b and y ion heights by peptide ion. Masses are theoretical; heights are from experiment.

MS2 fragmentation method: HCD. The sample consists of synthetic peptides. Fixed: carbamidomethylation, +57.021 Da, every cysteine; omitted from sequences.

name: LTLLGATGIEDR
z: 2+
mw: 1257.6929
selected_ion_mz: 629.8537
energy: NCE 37
msms:
  175.119: 30  # y1
  215.139: 32  # b2
  290.146: 15  # y2
  328.223: 8  # b3
  419.188: 5  # y3
  532.273: 3  # y4
  589.294: 17  # y5
  690.342: 21  # y6
  761.379: 15  # y7
  818.400: 100  # y8
  931.484: 40  # y9
  1044.568: 15  # y10
  1145.616: 3  # y11

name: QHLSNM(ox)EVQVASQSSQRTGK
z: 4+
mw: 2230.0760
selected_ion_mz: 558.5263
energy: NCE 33
msms:
  147.113: 16  # y1
  204.134: 5  # y2
  266.125: 11  # b2
  305.182: 9  # y3
  364.163: 26  # b6^2
  379.209: 11  # b3
  382.206: 5  # y7^2
  428.685: 25  # b7^2
  446.236: 9  # y8^2
  461.283: 8  # y4
  466.241: 5  # b4
  478.219: 8  # b8^2
  489.752: 42  # y9^2
  525.270: 75  # y10^2
  542.248: 5  # b9^2
  551.274: 3  # y15^3
  574.805: 61  # y11^2
  580.284: 28  # b5
  589.342: 9  # y5
  638.834: 100  # y12^2
  676.374: 30  # y6
  688.368: 23  # y13^2
  727.319: 19  # b6
  752.889: 11  # y14^2
  763.406: 61  # y7
  856.362: 41  # b7
  891.464: 25  # y8
  955.430: 11  # b8
  978.496: 40  # y9
  1049.533: 52  # y10
  1148.602: 10  # y11

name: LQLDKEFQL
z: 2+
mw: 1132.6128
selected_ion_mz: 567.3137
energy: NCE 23
msms:
  132.102: 6  # y1
  242.150: 71  # b2
  260.160: 8  # y2
  355.234: 10  # b3
  437.737: 2  # b7^2
  446.742: 3  # y7^2
  470.261: 4  # b4
  501.766: 42  # b8^2
  510.772: 11  # y8^2
  664.366: 3  # y5
  727.398: 6  # b6
  779.393: 21  # y6
  874.467: 21  # b7
  892.477: 100  # y7
  1002.525: 12  # b8
  1020.536: 4  # y8

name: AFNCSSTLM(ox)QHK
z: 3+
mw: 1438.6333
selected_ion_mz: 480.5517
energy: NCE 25
msms:
  147.113: 3  # y1
  219.113: 13  # b2
  284.172: 2  # y2
  333.156: 1  # b3
  387.202: 1  # y6^2
  412.230: 1  # y3
  430.718: 2  # y7^2
  474.234: 7  # y8^2
  554.250: 22  # y9^2
  559.266: 6  # y4
  611.271: 100  # y10^2
  672.350: 3  # y5
  684.805: 16  # y11^2
  773.397: 4  # y6
  860.429: 5  # y7
  947.461: 9  # y8

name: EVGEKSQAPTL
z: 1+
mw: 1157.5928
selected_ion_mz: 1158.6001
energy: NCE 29
msms:
  229.118: 3  # b2
  286.140: 3  # b3
  330.202: 10  # y3
  401.239: 3  # y4
  415.182: 8  # b4
  529.298: 2  # y5
  543.277: 9  # b5
  616.330: 2  # y6
  630.309: 16  # b6
  744.425: 11  # y7
  758.368: 27  # b7
  829.405: 100  # b8
  873.468: 2  # y8
  926.458: 3  # b9
  930.489: 10  # y9
  1027.505: 6  # b10
  1029.557: 2  # y10

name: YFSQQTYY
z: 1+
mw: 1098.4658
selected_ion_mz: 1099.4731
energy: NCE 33
msms:
  182.081: 10  # y1
  311.139: 100  # b2
  345.145: 38  # y2
  398.171: 32  # b3
  446.192: 6  # y3
  526.230: 20  # b4
  574.251: 20  # y4
  654.288: 20  # b5
  755.336: 10  # b6